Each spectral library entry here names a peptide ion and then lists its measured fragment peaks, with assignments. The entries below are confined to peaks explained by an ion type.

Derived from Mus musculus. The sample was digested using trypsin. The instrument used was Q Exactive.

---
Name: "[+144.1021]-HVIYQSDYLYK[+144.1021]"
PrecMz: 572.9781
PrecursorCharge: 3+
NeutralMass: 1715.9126
productMz: [101.071,110.071,136.076,145.108,282.168,291.215,292.129,329.196,353.242,366.129,381.237,393.225,454.279,466.327,494.321,567.365,629.390,657.386,730.427,785.444,845.457,932.486,970.480,987.503]
abundance: [0.057,0.117,0.838,0.181,0.152,0.566,0.081,0.032,0.030,0.036,0.438,0.054,1.000,0.060,0.567,0.305,0.061,0.215,0.151,0.073,0.047,0.079,0.040,0.180]
label: ["imm. Q","imm. H","imm. Y","intact tag","b1","y1","internal YQ","b4²⁺","a2","internal SDY","b2","b5²⁺","y2","a3","b3","y3","a4","b4","y4","b5","y5","y6","b7-NH3","b7"]
P(correct): 99%

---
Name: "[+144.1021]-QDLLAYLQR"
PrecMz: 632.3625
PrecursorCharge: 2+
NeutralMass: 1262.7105
productMz: [101.071,136.076,145.108,175.119,201.123,229.118,242.150,245.173,273.168,286.151,303.178,342.202,348.192,371.168,388.195,399.235,413.240,416.261,473.284,501.280,562.299,586.364,614.367,623.850,650.362,685.401,763.446,848.463,876.530,974.537,991.557]
abundance: [0.086,0.606,1.000,0.858,0.087,0.103,0.142,0.143,0.260,0.240,0.182,0.083,0.100,0.080,0.941,0.174,0.104,0.113,0.135,0.505,0.083,0.084,0.378,0.382,0.552,0.621,0.530,0.217,0.932,0.077,0.842]
label: ["imm. Q","imm. Y","intact tag","y1","internal DL-CO","internal DL","internal LQ","a1","b1","y2-NH3","y2","internal DLL","internal LAY","b2-NH3","b2","y3-NH3","internal DLLA","y3","a3","b3","y4-NH3","a4","b4","precursor-NH3²⁺","y5","b5","y6","b6","y7","y8-NH3","y8"]
P(correct): 99%

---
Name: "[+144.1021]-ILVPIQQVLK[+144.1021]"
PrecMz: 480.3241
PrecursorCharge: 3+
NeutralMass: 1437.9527
productMz: [101.071,145.108,183.149,211.144,230.197,257.124,258.193,291.215,339.202,371.277,404.299,442.351,470.346,503.368,567.399,613.414,614.400,631.426,680.483,742.458]
abundance: [0.110,0.114,0.058,0.036,0.027,0.033,0.091,0.713,0.040,0.318,0.508,0.119,1.000,0.163,0.038,0.048,0.104,0.068,0.090,0.076]
label: ["imm. Q","intact tag","internal PI-CO","internal PI","a1","internal QQ","b1","y1","internal PIQ","b2","y2","a3","b3","y3","b4","y4-H2O","y4-NH3","y4","b5","y5-NH3"]
P(correct): 99%

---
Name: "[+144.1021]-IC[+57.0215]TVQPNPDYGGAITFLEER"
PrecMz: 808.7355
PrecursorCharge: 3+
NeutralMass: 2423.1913
productMz: [101.071,120.081,136.076,145.108,158.092,175.119,258.193,304.161,418.224,501.261,519.271,600.332,618.339,693.359,746.398,794.406,907.489,978.524,1018.527,1035.548,1092.565,1255.628,1467.710]
abundance: [0.185,0.748,0.716,0.890,0.160,1.000,0.259,0.301,0.156,0.476,0.385,0.224,0.511,0.182,0.847,0.381,0.210,0.149,0.150,0.176,0.543,0.414,0.192]
label: ["imm. Q","imm. F","imm. Y","intact tag","y1-NH3","y1","b1","y2","b2","b3-H2O","b3","b4-H2O","b4","y5","b5","y6","y7","y8","y9-NH3","y9","y10","y11","y13"]
P(correct): 99%